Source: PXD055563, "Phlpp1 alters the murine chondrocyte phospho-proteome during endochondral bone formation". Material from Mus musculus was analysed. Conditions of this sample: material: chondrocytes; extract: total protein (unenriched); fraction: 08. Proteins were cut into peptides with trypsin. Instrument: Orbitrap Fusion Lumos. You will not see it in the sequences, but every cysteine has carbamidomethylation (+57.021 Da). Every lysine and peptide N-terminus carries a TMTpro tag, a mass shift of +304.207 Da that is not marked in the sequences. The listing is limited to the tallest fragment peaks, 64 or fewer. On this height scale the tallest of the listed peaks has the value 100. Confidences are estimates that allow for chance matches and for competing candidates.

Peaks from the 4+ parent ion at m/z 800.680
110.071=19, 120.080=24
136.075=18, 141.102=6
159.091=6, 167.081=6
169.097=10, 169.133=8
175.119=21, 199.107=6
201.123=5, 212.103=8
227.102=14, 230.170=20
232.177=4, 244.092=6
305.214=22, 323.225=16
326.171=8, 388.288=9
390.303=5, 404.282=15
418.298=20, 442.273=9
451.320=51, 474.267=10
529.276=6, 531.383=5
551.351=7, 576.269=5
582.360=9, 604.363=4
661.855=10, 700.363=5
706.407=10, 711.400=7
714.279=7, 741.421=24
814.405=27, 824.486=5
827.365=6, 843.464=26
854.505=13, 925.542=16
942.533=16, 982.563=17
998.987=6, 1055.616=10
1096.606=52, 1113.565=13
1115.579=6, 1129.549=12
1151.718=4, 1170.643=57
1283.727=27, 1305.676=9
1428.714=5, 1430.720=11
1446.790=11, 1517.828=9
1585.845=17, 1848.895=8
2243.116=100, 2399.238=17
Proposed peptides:
  AATTGHVIDIYACALDQTGLLEMK (99%)
Mods: only the fixed ones
Calculated mass: 3198.6914 Da
Matched intensity: 31%
Bonds covered: 12 of 23
Protein: Protein transport protein Sec23A (Sec23a, Q01405)
Protein's organism: Mus musculus
Neutral mass: 3198.691 Da
Fragment matches: 1170.643 -> b(9), 451.320 -> y(1), 1283.727 -> b(10), 843.464 -> b(6), 305.214 -> intact tag, 110.071 -> imm. H, 136.075 -> imm. Y, 942.533 -> b(7), 1446.790 -> b(11), 1055.616 -> b(8), 706.407 -> b(5), 1517.828 -> b(12), 582.360 -> y(2), 711.400 -> y(3), 824.486 -> y(4)